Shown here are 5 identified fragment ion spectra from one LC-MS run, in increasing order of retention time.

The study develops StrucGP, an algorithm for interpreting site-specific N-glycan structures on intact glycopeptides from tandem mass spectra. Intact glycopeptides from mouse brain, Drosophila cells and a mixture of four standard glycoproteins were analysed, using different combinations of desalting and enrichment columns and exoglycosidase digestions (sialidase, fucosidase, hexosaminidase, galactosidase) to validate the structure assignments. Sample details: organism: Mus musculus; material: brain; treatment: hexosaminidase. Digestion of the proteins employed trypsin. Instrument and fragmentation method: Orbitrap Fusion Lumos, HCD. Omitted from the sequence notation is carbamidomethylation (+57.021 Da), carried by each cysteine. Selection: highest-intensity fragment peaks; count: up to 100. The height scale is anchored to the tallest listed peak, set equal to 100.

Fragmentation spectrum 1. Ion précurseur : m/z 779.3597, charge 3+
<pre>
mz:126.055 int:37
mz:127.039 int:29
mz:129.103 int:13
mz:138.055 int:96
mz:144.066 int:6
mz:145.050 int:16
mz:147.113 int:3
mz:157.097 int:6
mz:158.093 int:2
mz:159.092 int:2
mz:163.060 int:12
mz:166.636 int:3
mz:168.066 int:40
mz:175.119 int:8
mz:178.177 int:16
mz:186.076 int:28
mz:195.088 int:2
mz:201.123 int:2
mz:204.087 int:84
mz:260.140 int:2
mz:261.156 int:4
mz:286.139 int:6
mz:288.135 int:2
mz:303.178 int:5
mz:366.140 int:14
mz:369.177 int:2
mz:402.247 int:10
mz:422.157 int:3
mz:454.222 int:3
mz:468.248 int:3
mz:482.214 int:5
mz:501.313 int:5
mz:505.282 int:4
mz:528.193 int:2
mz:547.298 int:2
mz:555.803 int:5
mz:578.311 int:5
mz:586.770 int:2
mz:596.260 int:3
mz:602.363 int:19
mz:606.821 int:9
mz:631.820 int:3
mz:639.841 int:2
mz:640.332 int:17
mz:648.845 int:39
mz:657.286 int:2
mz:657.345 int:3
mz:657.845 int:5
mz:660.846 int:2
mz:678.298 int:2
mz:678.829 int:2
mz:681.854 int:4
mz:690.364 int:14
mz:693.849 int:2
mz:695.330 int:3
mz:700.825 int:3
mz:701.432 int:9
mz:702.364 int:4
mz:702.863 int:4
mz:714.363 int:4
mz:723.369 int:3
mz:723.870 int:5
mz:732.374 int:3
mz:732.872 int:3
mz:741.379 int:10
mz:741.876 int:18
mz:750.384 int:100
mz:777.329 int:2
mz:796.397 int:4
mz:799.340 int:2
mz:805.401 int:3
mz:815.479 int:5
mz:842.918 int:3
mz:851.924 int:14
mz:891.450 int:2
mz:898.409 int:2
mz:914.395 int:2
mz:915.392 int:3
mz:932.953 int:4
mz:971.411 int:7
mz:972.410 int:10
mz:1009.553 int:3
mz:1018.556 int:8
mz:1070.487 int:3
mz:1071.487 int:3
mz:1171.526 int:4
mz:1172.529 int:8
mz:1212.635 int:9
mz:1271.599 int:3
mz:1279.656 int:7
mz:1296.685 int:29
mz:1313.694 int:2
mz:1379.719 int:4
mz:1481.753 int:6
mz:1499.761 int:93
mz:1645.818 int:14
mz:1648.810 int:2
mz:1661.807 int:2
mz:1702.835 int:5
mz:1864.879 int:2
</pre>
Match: WTGHN[+1038.3751]VTVVQR via the M+1 peak, probability 90%
Formula: C97H155N21O45
Bonds covered: 9 of 10
Ions assigned: oxonium HexNAc fragment (138.055), oxonium HexNAc fragment (144.066), y1-NH3 (158.093), imm W (159.092), oxonium HexNAc-2H2O (168.066), y1 (175.119), oxonium HexNAc-H2O (186.076), int GH (195.088), int VT (201.123), oxonium HexNAc (204.087), a2 (260.140), b2 (288.135), y2 (303.178), oxonium HexHexNAc (366.140), y3 (402.247), a4 (454.222), b4 (482.214), y4 (501.313), y9^2 (505.282), oxonium Hex2HexNAc (528.193), y10-NH3^2 (547.298), y10^2 (555.803), b5 (596.260), y5 (602.363), Y0^2 (648.845), b6-NH3 (678.298), b6 (695.330), y6 (701.432), Y1^2 (750.384), y7 (815.479), Y2^2 (851.924), Y3^2 (932.953), y9 (1009.553), Y0 (1296.685), Y1 (1499.761), Y1+Fuc (1645.818), Y2 (1702.835), Y3 (1864.879)

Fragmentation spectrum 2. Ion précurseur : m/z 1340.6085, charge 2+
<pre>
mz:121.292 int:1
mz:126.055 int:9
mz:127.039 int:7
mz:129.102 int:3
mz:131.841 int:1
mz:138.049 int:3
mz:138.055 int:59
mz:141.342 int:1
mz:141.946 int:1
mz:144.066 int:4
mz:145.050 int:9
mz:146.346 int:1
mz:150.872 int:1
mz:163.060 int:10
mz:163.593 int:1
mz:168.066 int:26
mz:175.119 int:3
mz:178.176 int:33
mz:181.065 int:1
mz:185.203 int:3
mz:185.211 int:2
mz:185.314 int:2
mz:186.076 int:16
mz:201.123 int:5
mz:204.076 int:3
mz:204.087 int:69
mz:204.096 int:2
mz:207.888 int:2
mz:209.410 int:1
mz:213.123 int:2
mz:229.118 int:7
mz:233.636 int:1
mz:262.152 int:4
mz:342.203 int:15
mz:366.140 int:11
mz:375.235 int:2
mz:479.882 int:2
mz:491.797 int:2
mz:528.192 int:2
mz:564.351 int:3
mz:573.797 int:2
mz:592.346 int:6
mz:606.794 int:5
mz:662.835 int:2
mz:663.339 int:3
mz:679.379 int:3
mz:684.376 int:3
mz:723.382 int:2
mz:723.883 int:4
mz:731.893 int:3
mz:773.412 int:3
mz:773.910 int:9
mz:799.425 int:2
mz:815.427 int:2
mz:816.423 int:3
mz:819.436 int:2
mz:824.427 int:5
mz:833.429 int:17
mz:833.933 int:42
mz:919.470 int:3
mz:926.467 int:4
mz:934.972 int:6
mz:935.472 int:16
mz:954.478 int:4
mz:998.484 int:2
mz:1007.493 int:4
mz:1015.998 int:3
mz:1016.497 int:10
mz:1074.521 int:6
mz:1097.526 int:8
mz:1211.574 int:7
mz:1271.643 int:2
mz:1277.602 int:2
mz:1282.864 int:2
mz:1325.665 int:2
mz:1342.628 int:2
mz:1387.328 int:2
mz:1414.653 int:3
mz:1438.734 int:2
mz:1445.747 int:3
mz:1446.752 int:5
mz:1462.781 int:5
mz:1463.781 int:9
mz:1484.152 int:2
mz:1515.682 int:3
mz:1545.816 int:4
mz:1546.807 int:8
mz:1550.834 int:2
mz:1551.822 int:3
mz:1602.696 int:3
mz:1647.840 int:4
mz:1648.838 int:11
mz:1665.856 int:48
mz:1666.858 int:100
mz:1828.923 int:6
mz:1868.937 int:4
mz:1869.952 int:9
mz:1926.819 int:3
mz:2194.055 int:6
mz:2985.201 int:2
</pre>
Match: DIILHSTGHN[+1216.4229]ISR via the M+1 peak, probability 90%
Formula: C108H179N23O55
Bonds covered: 7 of 12
Taxon: Mus musculus
Ions assigned: oxonium HexNAc fragment (138.055), oxonium HexNAc fragment (144.066), oxonium HexNAc-2H2O (168.066), y1 (175.119), oxonium HexNAc-H2O (186.076), a2 (201.123), oxonium HexNAc (204.087), b2 (229.118), y2 (262.152), b3 (342.203), oxonium HexHexNAc (366.140), y3 (375.235), oxonium Hex2HexNAc (528.192), a5 (564.351), b5 (592.346), b6 (679.379), Y0^2 (731.893), b8-H2O (819.436), Y1^2 (833.429), Y1^2 iso1 (833.933), Y2^2 (934.972), Y2^2 iso1 (935.472), Y3^2 (1015.998), Y3^2 iso1 (1016.497), b12-NH3 (1271.643), Y0 (1462.781), Y0 iso1 (1463.781), Y1 (1665.856), Y1 iso1 (1666.858), Y2 (1868.937), Y2 iso1 (1869.952)

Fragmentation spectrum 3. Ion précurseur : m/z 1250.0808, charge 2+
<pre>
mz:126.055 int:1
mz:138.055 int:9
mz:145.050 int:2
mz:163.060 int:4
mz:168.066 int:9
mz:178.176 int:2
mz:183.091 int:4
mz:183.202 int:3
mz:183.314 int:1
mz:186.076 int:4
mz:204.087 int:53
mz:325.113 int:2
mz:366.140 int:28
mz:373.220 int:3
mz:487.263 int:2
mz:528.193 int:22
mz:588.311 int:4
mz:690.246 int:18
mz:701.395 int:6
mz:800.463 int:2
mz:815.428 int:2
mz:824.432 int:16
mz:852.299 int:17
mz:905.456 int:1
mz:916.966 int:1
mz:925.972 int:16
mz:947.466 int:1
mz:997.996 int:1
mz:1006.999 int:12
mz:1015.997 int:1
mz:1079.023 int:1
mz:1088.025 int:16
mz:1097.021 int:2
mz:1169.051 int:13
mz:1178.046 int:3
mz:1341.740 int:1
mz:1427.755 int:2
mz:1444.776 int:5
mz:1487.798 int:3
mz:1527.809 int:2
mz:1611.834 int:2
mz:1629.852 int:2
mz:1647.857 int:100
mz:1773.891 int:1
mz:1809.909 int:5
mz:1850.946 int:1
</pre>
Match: AN[+1054.3700]STGTLVITNPTR, probability 90%
Formula: C100H171N21O52
Precursor error: +3.5 ppm
Bonds covered: 5 of 13
Taxon: Mus musculus
Ions assigned: oxonium HexNAc fragment (138.055), oxonium HexNAc-2H2O (168.066), oxonium HexNAc-H2O (186.076), oxonium HexNAc (204.087), oxonium HexHexNAc (366.140), y3 (373.220), y4 (487.263), oxonium Hex2HexNAc (528.193), y5 (588.311), y6 (701.395), y7 (800.463), Y1^2 (824.432), Y2^2 (925.972), Y3^2 (1006.999), Y4^2 (1088.025), Y5^2 (1169.051), Y0 (1444.776), Y1 (1647.857), Y2 (1850.946)

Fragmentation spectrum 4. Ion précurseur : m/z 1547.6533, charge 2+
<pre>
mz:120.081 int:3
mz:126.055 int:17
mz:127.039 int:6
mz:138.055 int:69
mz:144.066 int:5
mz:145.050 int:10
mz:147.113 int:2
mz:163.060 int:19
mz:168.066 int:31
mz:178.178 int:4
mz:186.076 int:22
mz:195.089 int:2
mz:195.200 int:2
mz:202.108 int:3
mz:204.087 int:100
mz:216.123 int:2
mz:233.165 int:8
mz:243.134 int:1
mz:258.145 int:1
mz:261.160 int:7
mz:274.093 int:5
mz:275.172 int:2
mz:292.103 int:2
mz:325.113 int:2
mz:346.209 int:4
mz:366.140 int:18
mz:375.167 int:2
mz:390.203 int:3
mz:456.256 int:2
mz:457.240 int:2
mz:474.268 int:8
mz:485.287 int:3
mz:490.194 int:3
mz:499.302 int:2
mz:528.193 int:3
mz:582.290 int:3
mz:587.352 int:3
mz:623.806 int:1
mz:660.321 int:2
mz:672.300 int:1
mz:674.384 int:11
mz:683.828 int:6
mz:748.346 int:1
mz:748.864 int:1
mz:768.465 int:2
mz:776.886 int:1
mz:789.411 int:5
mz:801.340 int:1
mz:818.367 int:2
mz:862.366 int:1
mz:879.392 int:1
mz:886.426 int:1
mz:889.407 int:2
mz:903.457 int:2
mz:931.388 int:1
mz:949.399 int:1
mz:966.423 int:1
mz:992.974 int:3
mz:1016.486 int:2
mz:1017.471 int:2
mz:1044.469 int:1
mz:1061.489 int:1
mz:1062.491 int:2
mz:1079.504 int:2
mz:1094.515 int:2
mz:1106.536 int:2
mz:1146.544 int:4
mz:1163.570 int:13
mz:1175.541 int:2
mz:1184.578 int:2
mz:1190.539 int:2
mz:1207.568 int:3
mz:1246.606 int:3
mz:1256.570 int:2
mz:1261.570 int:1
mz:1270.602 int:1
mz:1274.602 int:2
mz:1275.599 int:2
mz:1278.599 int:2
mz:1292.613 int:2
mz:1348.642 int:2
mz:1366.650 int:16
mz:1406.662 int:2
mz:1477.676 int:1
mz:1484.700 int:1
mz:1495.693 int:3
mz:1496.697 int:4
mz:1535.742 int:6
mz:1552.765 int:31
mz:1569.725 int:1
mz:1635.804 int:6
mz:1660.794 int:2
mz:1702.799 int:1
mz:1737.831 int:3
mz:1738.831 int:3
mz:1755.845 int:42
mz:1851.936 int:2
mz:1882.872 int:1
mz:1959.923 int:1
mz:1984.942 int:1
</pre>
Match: FLEPYNDSIQAQK, glycosylated (about 1541 Da of glycan, composition uncertain), taking the precursor as the M+1 isotope peak, probability 90%
Ions assigned: imm F (120.081), oxonium HexNAc fragment (138.055), oxonium HexNAc fragment (144.066), y1 (147.113), oxonium HexNAc-2H2O (168.066), oxonium HexNAc-H2O (186.076), oxonium HexNAc (204.087), a2 (233.165), int LE (243.134), y2-NH3 (258.145), b2 (261.160), y2 (275.172), y3 (346.209), oxonium HexHexNAc (366.140), int PYN (375.167), b3 (390.203), y4-H2O (456.256), y4-NH3 (457.240), y4 (474.268), int PYND (490.194), oxonium Hex2HexNAc (528.193), y10^2 (582.290), y5 (587.352), y6 (674.384), Y0^2 (776.886), y7 (789.411), b7-NH3 (862.366), b7 (879.392), y8-NH3 (886.426), y8 (903.457), b8-NH3 (949.399), b8 (966.423), b9-H2O (1061.489), b9 (1079.504), y10-NH3 (1146.544), y10 (1163.570), b10-NH3 (1190.539), b10 (1207.568), b11-NH3 (1261.570), y11-H2O (1274.602), y11-NH3 (1275.599), b11 (1278.599), y11 (1292.613), b12 (1406.662), Y0 (1552.765), Y1 (1755.845)

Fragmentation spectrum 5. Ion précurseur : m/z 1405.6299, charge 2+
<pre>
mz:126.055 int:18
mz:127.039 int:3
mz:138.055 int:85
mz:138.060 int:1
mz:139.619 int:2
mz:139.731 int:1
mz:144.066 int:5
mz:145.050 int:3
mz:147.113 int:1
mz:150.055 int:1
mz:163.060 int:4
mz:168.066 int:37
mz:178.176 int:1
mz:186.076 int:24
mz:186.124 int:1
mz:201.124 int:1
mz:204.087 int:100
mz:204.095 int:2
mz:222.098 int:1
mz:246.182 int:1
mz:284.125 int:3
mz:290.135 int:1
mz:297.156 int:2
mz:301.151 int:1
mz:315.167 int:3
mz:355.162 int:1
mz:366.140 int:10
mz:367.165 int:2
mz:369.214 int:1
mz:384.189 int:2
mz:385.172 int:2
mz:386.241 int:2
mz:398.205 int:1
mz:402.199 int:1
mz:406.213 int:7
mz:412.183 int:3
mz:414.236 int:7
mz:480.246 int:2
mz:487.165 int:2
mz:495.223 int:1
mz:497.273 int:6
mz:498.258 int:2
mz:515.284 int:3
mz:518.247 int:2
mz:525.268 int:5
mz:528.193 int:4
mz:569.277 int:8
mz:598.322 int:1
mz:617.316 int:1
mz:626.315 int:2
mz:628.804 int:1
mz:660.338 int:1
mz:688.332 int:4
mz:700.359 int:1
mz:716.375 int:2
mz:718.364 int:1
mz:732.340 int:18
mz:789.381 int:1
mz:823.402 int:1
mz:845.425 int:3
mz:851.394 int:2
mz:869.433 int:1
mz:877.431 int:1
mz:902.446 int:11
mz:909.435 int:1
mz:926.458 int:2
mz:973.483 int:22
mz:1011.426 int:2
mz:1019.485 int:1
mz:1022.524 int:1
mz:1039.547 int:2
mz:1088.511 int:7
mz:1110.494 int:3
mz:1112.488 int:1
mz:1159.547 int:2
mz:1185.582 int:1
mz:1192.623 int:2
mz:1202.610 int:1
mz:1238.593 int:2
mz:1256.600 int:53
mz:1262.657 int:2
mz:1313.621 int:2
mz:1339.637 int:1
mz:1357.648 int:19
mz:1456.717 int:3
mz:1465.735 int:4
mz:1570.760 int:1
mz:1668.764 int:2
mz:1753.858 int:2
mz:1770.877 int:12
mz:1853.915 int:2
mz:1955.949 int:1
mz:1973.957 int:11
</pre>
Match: ISNVTPADAGIYYCVK, glycosylated (about 1038 Da of glycan, composition uncertain), taking the precursor as the M+1 isotope peak, probability 90%
Ions assigned: oxonium HexNAc fragment (138.055), oxonium HexNAc fragment (144.066), y1 (147.113), oxonium HexNAc-2H2O (168.066), oxonium HexNAc-H2O (186.076), b2 (201.124), oxonium HexNAc (204.087), y2 (246.182), int PAD (284.125), b3-H2O (297.156), int SNV (301.151), b3 (315.167), int PADA (355.162), oxonium HexHexNAc (366.140), int VTPA (369.214), int TPAD (385.172), a4 (386.241), int SNVT (402.199), y3 (406.213), int PADAG (412.183), b4 (414.236), int YYC (487.165), b5-H2O (497.273), b5-NH3 (498.258), b5 (515.284), int PADAGI (525.268), oxonium Hex2HexNAc (528.193), y4 (569.277), y11^2 (628.804), y5 (732.340), y6 (845.425), b9 (869.433), y7 (902.446), b10-NH3 (909.435), b10 (926.458), y8 (973.483), b11-NH3 (1022.524), b11 (1039.547), y9 (1088.511), y10 (1159.547), b12-NH3 (1185.582), b12 (1202.610), y11-H2O (1238.593), y11 (1256.600), y12-H2O (1339.637), y12 (1357.648), y13 (1456.717), y14 (1570.760), Y0 (1770.877), Y1 (1973.957)